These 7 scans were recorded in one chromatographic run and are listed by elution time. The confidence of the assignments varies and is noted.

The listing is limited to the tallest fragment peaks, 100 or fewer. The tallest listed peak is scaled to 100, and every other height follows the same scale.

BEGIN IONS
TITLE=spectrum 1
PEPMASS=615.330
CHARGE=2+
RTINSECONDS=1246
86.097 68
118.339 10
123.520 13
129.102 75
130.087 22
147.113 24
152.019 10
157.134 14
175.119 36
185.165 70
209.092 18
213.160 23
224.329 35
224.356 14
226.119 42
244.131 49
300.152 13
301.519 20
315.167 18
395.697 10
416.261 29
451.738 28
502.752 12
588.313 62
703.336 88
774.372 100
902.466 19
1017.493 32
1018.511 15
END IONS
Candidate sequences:
#1 IVDKAN[+0.9840]GDQLR: very high, 99%
Fragment assignments: {"774.37": "y_7+", "703.34": "y_6+", "185.17": "a_2+", "86.10": "imm. L/I", "588.31": "y_5+", "244.13": "internal DK", "175.12": "y_1+", "1017.49": "y_9+", "416.26": "y_3+", "451.74": "y_8++", "213.16": "b_2+", "902.47": "y_8+", "315.17": "internal DKA"}

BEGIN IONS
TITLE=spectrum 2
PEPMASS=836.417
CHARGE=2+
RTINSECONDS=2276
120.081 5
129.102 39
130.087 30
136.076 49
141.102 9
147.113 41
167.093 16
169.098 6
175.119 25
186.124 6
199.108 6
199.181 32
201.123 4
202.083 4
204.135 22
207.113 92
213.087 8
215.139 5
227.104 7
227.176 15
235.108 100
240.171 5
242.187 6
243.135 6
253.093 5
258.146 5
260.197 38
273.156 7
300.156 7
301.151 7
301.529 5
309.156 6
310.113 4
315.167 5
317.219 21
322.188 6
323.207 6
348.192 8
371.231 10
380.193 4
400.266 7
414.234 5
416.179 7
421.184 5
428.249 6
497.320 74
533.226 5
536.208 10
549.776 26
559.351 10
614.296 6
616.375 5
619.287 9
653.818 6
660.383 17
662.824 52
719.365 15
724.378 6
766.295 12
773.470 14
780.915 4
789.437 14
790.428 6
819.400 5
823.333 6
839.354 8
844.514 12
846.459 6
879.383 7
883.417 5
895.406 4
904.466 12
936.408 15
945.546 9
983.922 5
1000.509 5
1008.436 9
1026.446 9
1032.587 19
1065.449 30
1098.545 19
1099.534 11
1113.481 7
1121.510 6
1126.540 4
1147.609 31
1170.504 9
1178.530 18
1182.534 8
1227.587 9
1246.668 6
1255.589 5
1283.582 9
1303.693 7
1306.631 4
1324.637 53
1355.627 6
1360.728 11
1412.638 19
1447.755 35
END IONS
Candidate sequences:
#1 AYLPEH[+57.0215]DTEGLEIK: moderate, 75%
Fragment assignments: {"235.11": "b_2+", "207.11": "a_2+", "1324.64": "y_11+", "662.82": "y_11++", "136.08": "imm. Y", "147.11": "y_1+", "129.10": "y_1-H2O+", "260.20": "y_2+", "130.09": "y_1-NH3+", "549.78": "y_9++", "1412.64": "b_12+", "1098.55": "y_9+", "719.37": "y_12++", "789.44": "y_7+", "904.47": "y_8+", "559.35": "y_5+", "536.21": "internal PEH[+57.0215]D", "371.23": "y_3-H2O+", "1283.58": "b_11+", "1227.59": "y_10+", "1170.50": "b_10+", "348.19": "b_3+", "1113.48": "b_9+", "227.10": "internal PE", "300.16": "internal EGL", "199.11": "internal PE-CO", "614.30": "y_10++", "653.82": "y_11-H2O++", "242.19": "y_2-H2O+", "243.14": "internal LE", "215.14": "internal LE-CO", "421.18": "internal PEH[+57.0215]", "1255.59": "a_11+", "1306.63": "y_11-H2O+", "310.11": "internal H[+57.0215]D"}

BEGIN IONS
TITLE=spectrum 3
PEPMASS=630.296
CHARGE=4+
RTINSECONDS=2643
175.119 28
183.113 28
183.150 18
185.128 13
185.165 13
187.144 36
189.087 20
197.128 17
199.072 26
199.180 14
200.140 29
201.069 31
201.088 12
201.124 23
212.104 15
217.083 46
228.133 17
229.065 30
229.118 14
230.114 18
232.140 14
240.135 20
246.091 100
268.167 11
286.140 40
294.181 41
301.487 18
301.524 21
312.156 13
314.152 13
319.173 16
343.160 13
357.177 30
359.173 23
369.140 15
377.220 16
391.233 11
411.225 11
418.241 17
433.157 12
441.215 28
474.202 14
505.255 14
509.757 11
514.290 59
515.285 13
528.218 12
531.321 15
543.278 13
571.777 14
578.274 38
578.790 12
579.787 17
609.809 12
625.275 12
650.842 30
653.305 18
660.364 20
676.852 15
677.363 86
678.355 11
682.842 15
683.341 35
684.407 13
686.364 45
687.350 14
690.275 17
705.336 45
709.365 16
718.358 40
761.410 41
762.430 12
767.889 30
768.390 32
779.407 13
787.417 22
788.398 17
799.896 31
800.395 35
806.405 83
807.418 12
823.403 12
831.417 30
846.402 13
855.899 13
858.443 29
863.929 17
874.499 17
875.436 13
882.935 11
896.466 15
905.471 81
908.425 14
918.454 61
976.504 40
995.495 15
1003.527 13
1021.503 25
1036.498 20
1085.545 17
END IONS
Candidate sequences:
#1 MNLDTDTQYAFTRPVADHM[+15.9949]FK as its M+1 isotope: very high, 98%
Fragment assignments: {"246.09": "b_2+", "686.36": "y_12-CH4SO++", "294.18": "y_2+", "718.36": "y_12++", "578.27": "y_4+", "800.40": "y_13++ iso1", "683.34": "y_11++ iso1", "768.39": "y_13-CH4SO++ iso1", "799.90": "y_13++", "767.89": "y_13-CH4SO++", "650.84": "y_11-CH4SO++", "229.07": "b_2-NH3+", "441.22": "y_3+", "359.17": "b_3+", "690.28": "b_6+", "863.93": "y_14++", "377.22": "y_3-CH4SO+", "896.47": "y_8-CH4SO+", "682.84": "y_11++", "474.20": "b_4+"}

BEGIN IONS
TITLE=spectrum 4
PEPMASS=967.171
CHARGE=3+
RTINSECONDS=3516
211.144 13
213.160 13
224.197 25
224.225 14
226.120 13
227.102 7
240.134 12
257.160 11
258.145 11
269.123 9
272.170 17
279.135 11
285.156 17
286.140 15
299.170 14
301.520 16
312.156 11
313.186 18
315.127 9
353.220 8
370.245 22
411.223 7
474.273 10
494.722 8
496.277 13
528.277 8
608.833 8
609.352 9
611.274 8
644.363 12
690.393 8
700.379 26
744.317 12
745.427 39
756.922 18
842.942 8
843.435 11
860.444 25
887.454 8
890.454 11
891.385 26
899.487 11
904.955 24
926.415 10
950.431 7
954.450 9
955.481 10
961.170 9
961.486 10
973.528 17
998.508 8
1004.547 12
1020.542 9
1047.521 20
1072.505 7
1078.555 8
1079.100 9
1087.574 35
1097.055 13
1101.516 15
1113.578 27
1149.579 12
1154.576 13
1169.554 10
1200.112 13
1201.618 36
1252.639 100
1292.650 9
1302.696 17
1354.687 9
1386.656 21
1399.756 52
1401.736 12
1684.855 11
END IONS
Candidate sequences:
#1 GAGEGKEDFPILGDLPSKNIDTGLGLER as its M+1 isotope: very high, 99%
Fragment assignments: {"1399.76": "y_13+", "745.43": "y_7+", "1087.57": "y_10+", "891.39": "b_9+", "700.38": "y_13++", "860.44": "y_8+", "1386.66": "b_14+", "756.92": "y_14++", "313.19": "internal PSK", "1302.70": "y_12+", "973.53": "y_9+", "286.14": "internal LGD", "1101.52": "b_11+", "1200.11": "y_22++", "496.28": "internal PILGD", "1004.55": "y_19++", "744.32": "b_8+", "644.36": "y_6+", "1684.86": "y_16+", "843.44": "y_8-NH3+", "899.49": "y_17++", "474.27": "y_4+", "961.17": "precursor-NH3+++", "315.13": "b_4+", "842.94": "y_16++", "494.72": "b_10++", "611.27": "b_7-H2O+"}

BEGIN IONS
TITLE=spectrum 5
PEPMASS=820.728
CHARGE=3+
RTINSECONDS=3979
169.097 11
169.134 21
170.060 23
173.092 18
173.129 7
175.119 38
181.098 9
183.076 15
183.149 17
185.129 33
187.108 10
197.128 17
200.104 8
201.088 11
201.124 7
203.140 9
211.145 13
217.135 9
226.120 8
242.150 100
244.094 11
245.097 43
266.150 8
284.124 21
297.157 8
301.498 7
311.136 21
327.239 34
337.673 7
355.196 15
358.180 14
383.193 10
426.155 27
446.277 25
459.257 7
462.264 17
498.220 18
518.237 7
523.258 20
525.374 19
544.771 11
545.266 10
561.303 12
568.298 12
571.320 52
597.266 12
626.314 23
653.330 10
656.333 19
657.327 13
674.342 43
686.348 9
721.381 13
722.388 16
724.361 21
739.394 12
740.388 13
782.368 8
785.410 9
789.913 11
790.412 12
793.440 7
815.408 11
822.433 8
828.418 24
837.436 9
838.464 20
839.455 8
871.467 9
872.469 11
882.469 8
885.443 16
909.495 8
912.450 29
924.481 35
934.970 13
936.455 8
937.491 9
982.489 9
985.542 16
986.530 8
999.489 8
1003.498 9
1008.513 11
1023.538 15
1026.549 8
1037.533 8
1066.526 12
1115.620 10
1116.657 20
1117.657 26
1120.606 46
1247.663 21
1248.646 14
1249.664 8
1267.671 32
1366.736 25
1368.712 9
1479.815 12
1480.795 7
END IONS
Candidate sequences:
#1 EAQDFVNPIIEDLWDPDRMR as its M+1 isotope: high, 90%
Fragment assignments: {"674.34": "y_5+", "175.12": "y_1+", "426.16": "b_4-H2O+", "828.42": "y_13++", "311.14": "b_3-H2O+", "656.33": "y_5-H2O+", "173.09": "a_2+", "462.26": "y_3+", "885.44": "y_14++", "183.08": "b_2-H2O+", "934.97": "y_15++", "201.09": "b_2+", "1008.51": "y_16++", "544.77": "y_8++", "999.49": "y_16-H2O++", "337.67": "y_5++"}

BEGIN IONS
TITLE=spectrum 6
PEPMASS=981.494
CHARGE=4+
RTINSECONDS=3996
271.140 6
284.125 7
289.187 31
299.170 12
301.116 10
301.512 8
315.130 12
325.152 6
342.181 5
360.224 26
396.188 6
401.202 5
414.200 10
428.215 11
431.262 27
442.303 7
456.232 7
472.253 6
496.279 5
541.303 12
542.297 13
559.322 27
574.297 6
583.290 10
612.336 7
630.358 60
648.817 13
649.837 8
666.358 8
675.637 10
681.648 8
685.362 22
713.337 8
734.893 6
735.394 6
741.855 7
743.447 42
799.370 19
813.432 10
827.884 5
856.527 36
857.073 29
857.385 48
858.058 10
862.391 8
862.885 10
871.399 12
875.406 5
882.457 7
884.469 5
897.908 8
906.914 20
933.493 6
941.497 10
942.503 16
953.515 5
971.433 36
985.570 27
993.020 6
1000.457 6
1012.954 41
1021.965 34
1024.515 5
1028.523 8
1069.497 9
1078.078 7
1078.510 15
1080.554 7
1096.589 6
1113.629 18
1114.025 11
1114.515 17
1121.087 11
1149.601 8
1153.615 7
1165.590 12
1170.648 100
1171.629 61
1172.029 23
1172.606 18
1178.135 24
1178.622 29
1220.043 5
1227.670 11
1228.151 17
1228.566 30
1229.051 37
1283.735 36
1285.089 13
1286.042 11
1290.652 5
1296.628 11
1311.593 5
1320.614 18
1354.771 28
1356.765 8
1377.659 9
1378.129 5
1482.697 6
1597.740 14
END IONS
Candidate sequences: no confident match

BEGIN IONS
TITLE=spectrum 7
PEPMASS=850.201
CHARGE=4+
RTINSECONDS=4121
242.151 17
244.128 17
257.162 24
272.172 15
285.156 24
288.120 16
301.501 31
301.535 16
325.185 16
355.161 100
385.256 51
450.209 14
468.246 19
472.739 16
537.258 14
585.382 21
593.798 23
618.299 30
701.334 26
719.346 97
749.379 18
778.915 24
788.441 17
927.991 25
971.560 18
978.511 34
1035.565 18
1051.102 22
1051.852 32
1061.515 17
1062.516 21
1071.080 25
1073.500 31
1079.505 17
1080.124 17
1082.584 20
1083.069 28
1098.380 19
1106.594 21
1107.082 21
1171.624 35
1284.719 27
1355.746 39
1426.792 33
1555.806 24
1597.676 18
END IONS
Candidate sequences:
#1 HAPGSPATPEQIAAITADIEAALDDVEKTVPIR as its M+1 isotope: high, 90%
Fragment assignments: {"355.16": "internal PEQ", "719.35": "b_8+", "385.26": "y_3+", "1355.75": "y_12+", "1171.62": "y_10+", "978.51": "y_18++", "1426.79": "y_13+", "1073.50": "b_11+", "618.30": "b_7+", "1284.72": "y_11+", "701.33": "b_8-H2O+", "927.99": "y_17++", "1555.81": "y_14+", "593.80": "b_12++", "585.38": "y_5+", "468.25": "internal PEQI", "242.15": "internal QI", "288.12": "internal TAD", "450.21": "b_5+", "537.26": "b_11++"}

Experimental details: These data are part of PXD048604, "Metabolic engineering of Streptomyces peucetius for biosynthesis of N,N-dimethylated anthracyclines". Sampled organism(s): Streptomyces peucetius subsp. caesius. Biomass lysed in SDS buffer, chloroform-methanol precipitation, RapiGest, DTT/iodoacetamide, trypsin digestion, StageTip C18 desalting; nanoLC (HSS T3 C18) on Q Exactive HF, positive DDA, MaxQuant LFQ. Cleaved with trypsin. Note that the data were acquired on Q Exactive HF with HCD fragmentation.